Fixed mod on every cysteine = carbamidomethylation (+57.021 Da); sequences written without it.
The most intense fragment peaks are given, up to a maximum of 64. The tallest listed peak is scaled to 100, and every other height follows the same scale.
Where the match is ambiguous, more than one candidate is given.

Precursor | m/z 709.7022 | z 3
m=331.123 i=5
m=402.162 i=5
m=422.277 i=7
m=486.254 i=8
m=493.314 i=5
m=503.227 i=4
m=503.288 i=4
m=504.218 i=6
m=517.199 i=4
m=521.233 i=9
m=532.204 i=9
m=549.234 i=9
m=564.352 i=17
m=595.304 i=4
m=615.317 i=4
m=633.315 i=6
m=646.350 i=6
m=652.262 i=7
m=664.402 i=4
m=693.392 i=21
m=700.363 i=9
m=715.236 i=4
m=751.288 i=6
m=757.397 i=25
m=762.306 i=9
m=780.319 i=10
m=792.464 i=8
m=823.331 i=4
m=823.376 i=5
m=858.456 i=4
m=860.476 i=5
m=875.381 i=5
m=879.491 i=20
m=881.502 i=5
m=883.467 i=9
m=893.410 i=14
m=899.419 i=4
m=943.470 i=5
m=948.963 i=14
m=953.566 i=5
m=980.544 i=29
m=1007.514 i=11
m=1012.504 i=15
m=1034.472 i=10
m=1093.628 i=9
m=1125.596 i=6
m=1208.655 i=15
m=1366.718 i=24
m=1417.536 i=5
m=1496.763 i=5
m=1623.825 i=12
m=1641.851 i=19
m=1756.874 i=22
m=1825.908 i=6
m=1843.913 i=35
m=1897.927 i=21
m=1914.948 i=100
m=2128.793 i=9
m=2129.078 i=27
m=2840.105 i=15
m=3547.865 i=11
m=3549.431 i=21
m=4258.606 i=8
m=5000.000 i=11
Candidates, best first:
  LVASDQFGTDLTSVEAAFKK [firm, 99%]
Modified residues: none
Calculated monoisotopic mass: 2126.0895 Da
Error: -2.2 ppm
Explained intensity: 60%
Bond coverage: 16 of 19
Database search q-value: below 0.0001
Peaks accounted for: y18 (1914.948), y17 (1843.913), y9 (980.544), y14 2+ (757.397), y13 (1366.718), y16 (1756.874), y18-NH3 (1897.927), y6 (693.392), y8 (879.491), y15 (1641.851), y5 (564.352), y11 (1208.655), y18-H2O 2+ (948.963), y15-H2O (1623.825), y19 2+ (1007.514), b10 (1034.472), y10 (1093.628), b5 (486.254), y7 (792.464), y3 (422.277), y17-H2O (1825.908), y12-H2O 2+ (646.350), y4 (493.314), ASDQ internal (402.162), y14-NH3 (1496.763), SDQ internal (331.123)

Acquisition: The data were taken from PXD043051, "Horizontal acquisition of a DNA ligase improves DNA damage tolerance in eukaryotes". Sample organism: Adineta vaga. Sample conditions: material: whole animal soluble protein extract. The peptides result from digestion with trypsin. Acquired on timsTOF Pro.